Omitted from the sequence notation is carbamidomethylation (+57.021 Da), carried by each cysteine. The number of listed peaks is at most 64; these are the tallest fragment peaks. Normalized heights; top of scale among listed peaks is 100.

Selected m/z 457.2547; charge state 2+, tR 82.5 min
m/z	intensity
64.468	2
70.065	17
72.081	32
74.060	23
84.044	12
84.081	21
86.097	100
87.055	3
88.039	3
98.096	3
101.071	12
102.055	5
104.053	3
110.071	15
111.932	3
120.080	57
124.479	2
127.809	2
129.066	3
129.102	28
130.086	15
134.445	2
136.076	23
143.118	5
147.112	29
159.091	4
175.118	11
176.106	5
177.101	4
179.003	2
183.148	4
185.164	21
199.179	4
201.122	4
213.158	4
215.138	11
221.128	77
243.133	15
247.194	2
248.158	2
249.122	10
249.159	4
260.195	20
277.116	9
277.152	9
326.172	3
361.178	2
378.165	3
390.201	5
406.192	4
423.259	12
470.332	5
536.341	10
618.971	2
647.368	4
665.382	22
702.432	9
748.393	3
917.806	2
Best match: TFEIYLK (probable); or TFELYLK (unlikely)
Leucine and isoleucine cannot be told apart here.
PTMs: none | Molecular formula: C45H68N8O12 | Calculated monoisotopic mass: 912.4957 Da | Intensity explained: 72% | Bond coverage: 5 of 6 | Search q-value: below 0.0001 | Precursor neutral mass: 912.495 Da | Residues whose order the peaks leave open: T1-F2
Matched peaks for the first candidate:
| m/z | ion |
|---|---|
| 74.060 | a1 |
| 84.044 | E-H2O immonium |
| 84.081 | K-NH3 immonium |
| 86.097 | L/I immonium |
| 102.055 | E immonium |
| 120.080 | F immonium |
| 129.102 | y1-H2O |
| 130.086 | y1-NH3 |
| 136.076 | Y immonium |
| 147.112 | y1 |
| 215.138 | EI-CO internal |
| 221.128 | a2 |
| 243.133 | EI internal |
| 249.122 | b2 |
| 249.159 | IY-CO internal |
| 260.195 | y2 |
| 277.116 | FE internal |
| 277.152 | IY internal |
| 378.165 | b3 |
| 390.201 | FEI internal |
| 406.192 | EIY internal |
| 423.259 | y3 |
| 536.341 | y4 |
| 647.368 | y5-H2O |
| 665.382 | y5 |

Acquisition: The sample analysed here came from Mytilus edulis. The study tests how isolated mitochondria of the blue mussel respond to acute hypoxia-reoxygenation stress (10 min anoxia then 15 min reoxygenation) compared with normoxic controls. Enriched mitochondrial phosphoproteins were analysed by label-free LC-MS/MS in five biological replicates per condition. Sample conditions: material: digestive gland mitochondria; extract: phosphoprotein enrichment; treatment: normoxic control. Digestion protease: trypsin. Instrument: Q Exactive.